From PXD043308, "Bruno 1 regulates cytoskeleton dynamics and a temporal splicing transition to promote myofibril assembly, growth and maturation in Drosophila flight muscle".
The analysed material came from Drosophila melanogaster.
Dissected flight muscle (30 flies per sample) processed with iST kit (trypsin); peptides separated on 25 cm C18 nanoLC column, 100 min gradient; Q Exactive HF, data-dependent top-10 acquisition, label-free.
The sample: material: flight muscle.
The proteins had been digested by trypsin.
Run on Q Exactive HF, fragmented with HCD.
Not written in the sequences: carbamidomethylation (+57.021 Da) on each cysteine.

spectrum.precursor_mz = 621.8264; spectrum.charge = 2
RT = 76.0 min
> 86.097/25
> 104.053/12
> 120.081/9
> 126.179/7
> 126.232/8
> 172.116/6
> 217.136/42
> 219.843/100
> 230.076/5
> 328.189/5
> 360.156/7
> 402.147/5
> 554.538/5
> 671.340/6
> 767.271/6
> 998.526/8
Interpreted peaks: 671.340 is y5, 998.526 is y8, 360.156 is b3, 217.136 is a2, 328.189 is int. LDV, 86.097 is immonium L/I, 104.053 is immonium M, 120.081 is immonium F
Candidate sequences:
  MLDVLYDVFK (prob. 90%)
Mods: none | Elemental formula: C59H91N11O16S | Monoisotopic mass: 1241.6366 Da | Bond coverage: 3 of 9 | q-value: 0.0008 | Observed mass: 1241.638 Da | Residues whose order the peaks leave open: M1-L2, V4-L5, Y6-K10